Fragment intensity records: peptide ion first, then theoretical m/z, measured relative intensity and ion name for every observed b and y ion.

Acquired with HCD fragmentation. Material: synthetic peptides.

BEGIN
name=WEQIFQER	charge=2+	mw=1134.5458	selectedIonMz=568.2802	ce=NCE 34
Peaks
175.119  100 <y1>
304.162  21 <y2>
316.129  8 <b2>
432.220  5 <y3>
579.289  20 <y4>
692.373  22 <y5>
820.431  38 <y6>
949.474  30 <y7>
END

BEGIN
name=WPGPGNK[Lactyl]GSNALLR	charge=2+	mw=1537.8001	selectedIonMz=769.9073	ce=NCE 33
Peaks
175.119  21 <y1>
284.139  7 <b2>
288.203  8 <y2>
341.161  8 <b3>
401.287  3 <y3>
465.772  2 <y8 2+>
472.324  3 <y4>
495.235  4 <b5>
522.793  2 <y9 2+>
569.767  2 <b11 2+>
586.367  4 <y5>
599.831  40 <y11 2+>
628.341  20 <y12 2+>
673.399  6 <y6>
676.868  100 <y13 2+>
730.421  47 <y7>
809.394  1 <b7>
866.416  1 <b8>
930.537  19 <y8>
1044.580  9 <y9>
1101.601  18 <y10>
1198.654  39 <y11>
1251.612  1 <b12>
1255.675  47 <y12>
1352.728  24 <y13>
END

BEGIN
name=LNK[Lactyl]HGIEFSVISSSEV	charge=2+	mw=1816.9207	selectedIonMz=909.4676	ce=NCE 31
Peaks
118.086  7 <y1>
228.134  6 <b2>
247.129  21 <y2>
334.161  36 <y3>
421.193  28 <y4>
428.250  13 <b3>
506.267  10 <b8 2+>
508.225  17 <y5>
549.783  37 <b9 2+>
565.309  24 <b4>
599.317  26 <b10 2+>
621.309  19 <y6>
622.331  21 <b5>
655.859  3 <b11 2+>
695.846  100 <y13 2+>
699.375  18 <b12 2+>
720.377  6 <y7>
735.415  47 <b6>
807.409  1 <y8>
864.457  43 <b7>
954.478  7 <y9>
1011.526  38 <b8>
1098.558  27 <b9>
1197.626  45 <b10>
1310.710  35 <b11>
1390.685  98 <y13>
1397.742  7 <b12>
1484.774  1 <b13>
1571.806  1 <b14>
END

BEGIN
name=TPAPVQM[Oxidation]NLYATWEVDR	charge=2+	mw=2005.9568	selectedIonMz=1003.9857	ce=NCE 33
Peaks
175.119  35 <y1>
199.108  31 <b2>
270.145  100 <b3>
290.146  10 <y2>
367.198  11 <b4>
389.214  22 <y3>
466.266  9 <b5>
518.257  17 <y4>
594.325  4 <b6>
704.336  24 <y5>
771.356  3 <y12 2+>
805.384  33 <y6>
869.417  25 <y14 2+>
876.421  43 <y7>
904.935  4 <y15 2+>
968.487  5 <b9>
1039.484  70 <y8>
1152.568  21 <y9>
1266.611  43 <y10>
1413.647  16 <y11>
1541.705  10 <y12>
1640.774  5 <y13>
1737.827  9 <y14>
END

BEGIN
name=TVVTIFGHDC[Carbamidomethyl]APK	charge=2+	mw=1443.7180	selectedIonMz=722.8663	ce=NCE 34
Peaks
147.113  61 <y1>
201.123  27 <b2>
244.166  34 <y2>
300.192  13 <b3>
401.239  17 <b4>
565.769  43 <b10 2+>
601.287  69 <b11 2+>
1130.530  72 <b10>
1201.567  100 <b11>
END

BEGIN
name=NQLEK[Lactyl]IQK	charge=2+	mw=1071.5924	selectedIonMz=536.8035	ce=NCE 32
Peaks
147.113  100 <y1>
243.109  83 <b2>
275.171  30 <y2>
356.193  25 <b3>
359.211  4 <y5 2+>
388.255  22 <y3>
415.753  3 <y6 2+>
463.751  2 <b7 2+>
485.235  7 <b4>
588.372  35 <y4>
685.352  4 <b5>
717.414  75 <y5>
798.436  3 <b6>
830.498  98 <y6>
958.557  1 <y7>
END

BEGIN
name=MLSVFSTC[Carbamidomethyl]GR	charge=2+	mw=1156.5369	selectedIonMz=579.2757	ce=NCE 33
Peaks
175.119  33 <y1>
245.132  24 <b2>
332.164  14 <b3>
493.219  9 <y4>
580.251  29 <y5>
727.319  86 <y6>
826.388  20 <y7>
913.420  100 <y8>
1026.504  9 <y9>
END